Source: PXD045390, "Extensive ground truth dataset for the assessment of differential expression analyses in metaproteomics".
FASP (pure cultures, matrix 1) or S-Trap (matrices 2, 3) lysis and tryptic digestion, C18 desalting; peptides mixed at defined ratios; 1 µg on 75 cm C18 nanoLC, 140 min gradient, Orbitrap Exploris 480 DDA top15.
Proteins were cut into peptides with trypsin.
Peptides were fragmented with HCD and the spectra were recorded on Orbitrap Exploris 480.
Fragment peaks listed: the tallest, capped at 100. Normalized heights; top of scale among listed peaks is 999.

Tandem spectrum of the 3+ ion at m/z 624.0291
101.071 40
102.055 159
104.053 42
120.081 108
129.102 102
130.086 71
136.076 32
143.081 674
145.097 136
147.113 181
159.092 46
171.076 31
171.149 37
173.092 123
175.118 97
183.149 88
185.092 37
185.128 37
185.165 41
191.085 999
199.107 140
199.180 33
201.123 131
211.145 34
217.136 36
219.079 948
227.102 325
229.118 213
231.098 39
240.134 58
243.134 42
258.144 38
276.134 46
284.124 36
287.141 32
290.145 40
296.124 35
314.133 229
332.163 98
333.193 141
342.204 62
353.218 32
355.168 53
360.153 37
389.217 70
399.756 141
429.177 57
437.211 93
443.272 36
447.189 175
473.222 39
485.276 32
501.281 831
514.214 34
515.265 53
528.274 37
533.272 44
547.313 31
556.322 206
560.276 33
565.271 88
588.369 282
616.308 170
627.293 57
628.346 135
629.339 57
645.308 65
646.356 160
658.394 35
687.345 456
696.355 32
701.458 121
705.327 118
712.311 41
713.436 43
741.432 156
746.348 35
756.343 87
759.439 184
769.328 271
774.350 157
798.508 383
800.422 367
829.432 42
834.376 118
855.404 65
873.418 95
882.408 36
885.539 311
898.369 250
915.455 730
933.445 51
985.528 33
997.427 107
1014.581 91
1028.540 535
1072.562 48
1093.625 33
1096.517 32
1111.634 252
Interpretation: EKQFLIPESPIGASLIK, uncertain, 50% or EKQFLLPESPIGASLIK, uncertain, 50%
Mass alone cannot separate the I and L versions.
Observed mass: 1869.065 Da
Fragment matches (best match):
101.071	imm(Q)
102.055	a1
120.081	imm(F)
129.102	y1-18
130.086	y1-17
147.113	y1
185.092	b3-17(2+)
240.134	b2-18
258.144	b2
296.124	int. PES-18
314.133	int. PES
389.217	int. QFL
399.756	y8(2+)
443.272	y9(2+)
515.265	b4-18
528.274	b9-17(2+)
533.272	b4
547.313	y11-18(2+)
556.322	y11(2+)
588.369	y6
628.346	b5-18
646.356	b5
701.458	y7
741.432	b6-18
759.439	b6
798.508	y8
885.539	y9
985.528	b8
1014.581	y10
1072.562	b9
1093.625	y11-18
1111.634	y11
Probable co-eluting peptide: TAETELEVVEGM[+15.9949]QFDR (3+, m/z 623.95): b2 173.092, y1 175.118, y2 290.145, y3 437.211, y4 565.271, b6 645.308, y5 712.311, y6 769.328, b7 774.350, b8 873.418, y7 898.369